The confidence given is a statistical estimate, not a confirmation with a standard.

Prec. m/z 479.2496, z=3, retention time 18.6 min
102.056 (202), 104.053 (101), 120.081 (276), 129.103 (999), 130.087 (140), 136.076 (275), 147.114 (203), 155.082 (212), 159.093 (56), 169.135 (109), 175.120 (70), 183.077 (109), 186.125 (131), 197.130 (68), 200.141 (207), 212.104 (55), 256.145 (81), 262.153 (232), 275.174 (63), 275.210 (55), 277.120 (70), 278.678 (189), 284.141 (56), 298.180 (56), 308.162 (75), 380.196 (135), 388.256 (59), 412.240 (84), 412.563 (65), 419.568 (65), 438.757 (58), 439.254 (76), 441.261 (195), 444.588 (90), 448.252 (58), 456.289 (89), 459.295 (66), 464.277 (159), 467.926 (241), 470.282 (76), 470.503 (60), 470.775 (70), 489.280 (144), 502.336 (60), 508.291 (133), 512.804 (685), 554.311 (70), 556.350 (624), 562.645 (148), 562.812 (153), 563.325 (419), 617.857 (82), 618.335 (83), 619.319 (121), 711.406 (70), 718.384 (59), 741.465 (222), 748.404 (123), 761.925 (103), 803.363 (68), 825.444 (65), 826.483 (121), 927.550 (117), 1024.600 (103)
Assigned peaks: 147.114 y1 +K, 275.210 y2 +K, 502.336 y4 +NL, 748.404 y6 +DM, 438.757 y7^2 +K, 489.280 y8^2 +T, 562.812 y9^2 +F, 183.077 b2 +[Gln->pyro-Glu]-QA, 803.363 b7, 129.103 y1-18, 130.087 y1-17, 618.335 y10-18^2, 155.082 a2, 102.056 immonium E, 104.053 immonium M, 120.081 immonium F
ID: [Gln->pyro-Glu]-QAEFTKDMNLKK [secure]
Modifications: cyclisation to pyroglutamate on the N-terminus; Formula: C63H102N16O20S; Monoisotopic mass: 1434.7177 Da; Error: +6.4 ppm; Intensity explained: 31%; Backbone bonds with an ion: 9 of 11; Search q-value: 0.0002; Protein match: Flotillin, C-terminal domain protein (DEACI_0823, A0A8S0WWC2); Position in protein: 244-255; Precursor neutral mass: 1434.727 Da; Stretches of unproven order: Q1-A2, N9-L10
Further peaks fit a co-eluting peptide: NPVTPWGKPALGAK, 3+, precursor 479.27. Ions: 212.104 b2, 275.174 y3, 388.256 y4, 459.295 y5, 556.350 y6, 741.465 y8, 927.550 y9, 1024.600 y10

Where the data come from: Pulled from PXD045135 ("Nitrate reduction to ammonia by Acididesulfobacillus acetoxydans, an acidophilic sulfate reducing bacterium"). Sampled organism(s): Acididesulfobacillus acetoxydans. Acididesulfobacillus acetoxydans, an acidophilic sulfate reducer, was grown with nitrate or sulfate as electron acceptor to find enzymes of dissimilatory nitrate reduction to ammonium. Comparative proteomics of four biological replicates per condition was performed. Recorded for this sample: strain: DSM 29876; material: cells; medium: anoxic basal medium with glycerol and yeast extract; time: mid-exponential phase; treatment: sulfate as electron acceptor (20 mM sulfate). The peptides result from digestion with trypsin. Mass spectrometer Orbitrap Exploris 480, fragmentation HCD.